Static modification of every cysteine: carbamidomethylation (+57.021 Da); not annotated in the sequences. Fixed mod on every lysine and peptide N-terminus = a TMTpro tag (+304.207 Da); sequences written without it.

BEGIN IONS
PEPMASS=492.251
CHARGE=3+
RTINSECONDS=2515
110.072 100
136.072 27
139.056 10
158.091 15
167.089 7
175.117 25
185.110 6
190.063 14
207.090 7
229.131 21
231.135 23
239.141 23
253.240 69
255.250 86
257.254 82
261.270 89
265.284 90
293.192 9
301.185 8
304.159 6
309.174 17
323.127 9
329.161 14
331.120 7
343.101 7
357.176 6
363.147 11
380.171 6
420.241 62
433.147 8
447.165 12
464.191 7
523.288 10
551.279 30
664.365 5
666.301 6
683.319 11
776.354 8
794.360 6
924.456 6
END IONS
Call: DMLQENHQR
Estimated probability: 0.98
Chemical formula: C54[13C]7H100N18[15N]2O20S; Calculated monoisotopic mass: 1473.7319 Da; Bonds covered: 5 of 8; Cleavage: one end was not made by the enzyme; Order taken from the database: E5-Q8
What each peak is: Imm-H = 110.072, b1 = 420.241, b2 = 551.279, y1 = 175.117, y1-NH3 = 158.091, y5 = 683.319, a2 = 523.288, y6-NH3 = 794.360, y7 = 924.456, y5-NH3 = 666.301, b3 = 664.365

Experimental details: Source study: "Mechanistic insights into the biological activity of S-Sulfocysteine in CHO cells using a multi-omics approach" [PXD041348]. The biological material was derived from Cricetulus griseus. Sample details: run type: fraction series; strain: CHO-K1 GS; material: cells; extract: tryptic peptides, high pH reversed-phase fraction; fraction: fraction 1. For digestion, trypsin was used. Run on timsTOF Pro.